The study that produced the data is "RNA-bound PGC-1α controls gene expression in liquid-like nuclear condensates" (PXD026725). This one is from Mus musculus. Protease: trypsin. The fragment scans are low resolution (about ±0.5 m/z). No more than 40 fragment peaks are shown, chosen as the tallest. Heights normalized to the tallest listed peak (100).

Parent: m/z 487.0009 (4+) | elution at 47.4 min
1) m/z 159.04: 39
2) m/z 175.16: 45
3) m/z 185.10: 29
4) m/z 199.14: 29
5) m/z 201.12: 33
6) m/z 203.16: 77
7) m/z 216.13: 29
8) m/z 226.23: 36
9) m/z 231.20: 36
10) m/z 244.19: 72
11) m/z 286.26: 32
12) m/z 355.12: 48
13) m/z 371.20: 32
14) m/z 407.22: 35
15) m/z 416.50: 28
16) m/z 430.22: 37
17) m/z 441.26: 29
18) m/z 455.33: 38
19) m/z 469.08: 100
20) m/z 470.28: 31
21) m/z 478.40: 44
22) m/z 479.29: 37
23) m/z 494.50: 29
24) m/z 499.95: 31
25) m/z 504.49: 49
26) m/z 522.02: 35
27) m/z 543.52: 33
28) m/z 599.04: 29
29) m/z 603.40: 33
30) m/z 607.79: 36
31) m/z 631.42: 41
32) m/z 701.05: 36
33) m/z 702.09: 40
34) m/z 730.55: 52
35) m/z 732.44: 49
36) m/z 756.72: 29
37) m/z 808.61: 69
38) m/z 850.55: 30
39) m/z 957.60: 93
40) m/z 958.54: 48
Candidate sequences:
  TEVSQWEKPKEWLER, probability 0.99
Modifications: none
Monoisotopic mass: 1943.9741 Da
Share of listed intensity explained: 35%
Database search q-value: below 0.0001
Protein's organism: Mus musculus
Measured neutral mass: 1943.974 Da
Order not shown by the fragments: T1-E2, S4-Q5, W6-K8, P9-K10, W12-E14
Annotation:
1) m/z 159.04: 39 "W immonium"
2) m/z 175.16: 45 "y1"
3) m/z 185.10: 29 "n/a"
4) m/z 199.14: 29 "n/a"
5) m/z 201.12: 33 "n/a"
6) m/z 203.16: 77 "a2"
7) m/z 216.13: 29 "n/a"
8) m/z 226.23: 36 "n/a"
9) m/z 231.20: 36 "b2"
10) m/z 244.19: 72 "n/a"
11) m/z 286.26: 32 "n/a"
12) m/z 355.12: 48 "n/a"
13) m/z 371.20: 32 "n/a"
14) m/z 407.22: 35 "n/a"
15) m/z 416.50: 28 "n/a"
16) m/z 430.22: 37 "n/a"
17) m/z 441.26: 29 "n/a"
18) m/z 455.33: 38 "n/a"
19) m/z 469.08: 100 "n/a"
20) m/z 470.28: 31 "n/a"
21) m/z 478.40: 44 "n/a"
22) m/z 479.29: 37 "n/a"
23) m/z 494.50: 29 "n/a"
24) m/z 499.95: 31 "n/a"
25) m/z 504.49: 49 "n/a"
26) m/z 522.02: 35 "n/a"
27) m/z 543.52: 33 "y8^2 or b9^2"
28) m/z 599.04: 29 "n/a"
29) m/z 603.40: 33 "y4"
30) m/z 607.79: 36 "y9^2 or b10^2"
31) m/z 631.42: 41 "n/a"
32) m/z 701.05: 36 "y10^2"
33) m/z 702.09: 40 "n/a"
34) m/z 730.55: 52 "n/a"
35) m/z 732.44: 49 "y5"
36) m/z 756.72: 29 "n/a"
37) m/z 808.61: 69 "y12^2"
38) m/z 850.55: 30 "n/a"
39) m/z 957.60: 93 "y7"
40) m/z 958.54: 48 "y7 isotope"